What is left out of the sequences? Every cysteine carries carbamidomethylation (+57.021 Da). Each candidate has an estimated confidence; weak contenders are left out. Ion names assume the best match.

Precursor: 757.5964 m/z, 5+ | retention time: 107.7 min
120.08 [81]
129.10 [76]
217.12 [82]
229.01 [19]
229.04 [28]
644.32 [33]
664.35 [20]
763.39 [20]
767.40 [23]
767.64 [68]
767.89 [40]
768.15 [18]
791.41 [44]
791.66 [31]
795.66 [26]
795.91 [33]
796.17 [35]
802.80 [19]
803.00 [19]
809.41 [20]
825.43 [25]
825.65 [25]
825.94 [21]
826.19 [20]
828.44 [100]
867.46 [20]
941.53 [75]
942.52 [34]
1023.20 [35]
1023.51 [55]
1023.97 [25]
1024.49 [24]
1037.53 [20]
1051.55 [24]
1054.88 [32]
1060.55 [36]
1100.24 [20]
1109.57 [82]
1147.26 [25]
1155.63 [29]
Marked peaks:
217.12 → y2
763.39 → y20+++
644.32 → b6
828.44 → b8
941.53 → b9
1155.63 → b11
1060.55 → b29+++
1109.57 → b30+++
1147.26 → b31+++
120.08 → imm F
Candidates, best first: {"KSLADELALVDVLEDKLKGEMMDLQHGSLFLQTP": 0.90}
PTMs: none
Molecular formula: C167H275N41O54S2
Calculated mass: 3782.9474 Da
Precursor mass error: -0.5 ppm
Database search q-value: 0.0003
Protein: L-lactate dehydrogenase B chain (LDHB, P07195)
Precursor neutral mass: 3782.946 Da
Order taken from the database: K1-E6, L7-A8, V10-D11, V12-E14, D15-L29, T33-P34

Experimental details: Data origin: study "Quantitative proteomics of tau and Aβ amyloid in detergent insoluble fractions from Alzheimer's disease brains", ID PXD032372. In terms of species, the sample is from Homo sapiens. Experimental condition: material: frontal cortex; clinical group: Alzheimer's disease. The proteins underwent Lys-N digestion. Acquired on Orbitrap Eclipse with HCD.